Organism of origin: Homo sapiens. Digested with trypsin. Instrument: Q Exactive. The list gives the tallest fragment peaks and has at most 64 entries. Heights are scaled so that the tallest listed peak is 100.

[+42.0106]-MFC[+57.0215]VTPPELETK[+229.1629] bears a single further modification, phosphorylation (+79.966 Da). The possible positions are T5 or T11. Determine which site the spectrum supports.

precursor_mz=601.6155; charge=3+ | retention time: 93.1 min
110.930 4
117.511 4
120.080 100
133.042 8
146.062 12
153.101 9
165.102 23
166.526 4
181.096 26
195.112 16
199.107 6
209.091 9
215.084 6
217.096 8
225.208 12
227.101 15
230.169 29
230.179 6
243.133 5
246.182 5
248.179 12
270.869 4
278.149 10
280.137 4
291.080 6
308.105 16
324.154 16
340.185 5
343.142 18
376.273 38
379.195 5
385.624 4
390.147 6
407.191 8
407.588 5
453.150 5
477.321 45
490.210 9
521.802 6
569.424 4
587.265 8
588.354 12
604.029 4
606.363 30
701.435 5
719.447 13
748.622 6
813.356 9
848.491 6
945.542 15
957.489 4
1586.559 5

The modification is located at T5, i.e. [+42.0106]-MFC[+57.0215]VT[+79.9663]PPELETK[+229.1629]. The ion evidence from y2 at 477.321, y3 at 606.363 and y6 at 945.542 matches a modified T5 and not a modification on T11.

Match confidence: confident
Fragment matches: immonium F (120.080), y2 (477.321), y1 (376.273), y3 (606.363), tag ion (230.169), PP internal (195.112), FC[+57.0215] internal (308.105), PPE internal (324.154), PE internal (227.101), y6 (945.542), y4 (719.447), a1 (146.062), y3-H2O (588.354), PE-H2O internal (209.091), immonium C(cam) (133.042), y7 2+ (521.802), y5 (848.491), PE-CO internal (199.107), y4-H2O (701.435), EL internal (243.133), PEL internal (340.185)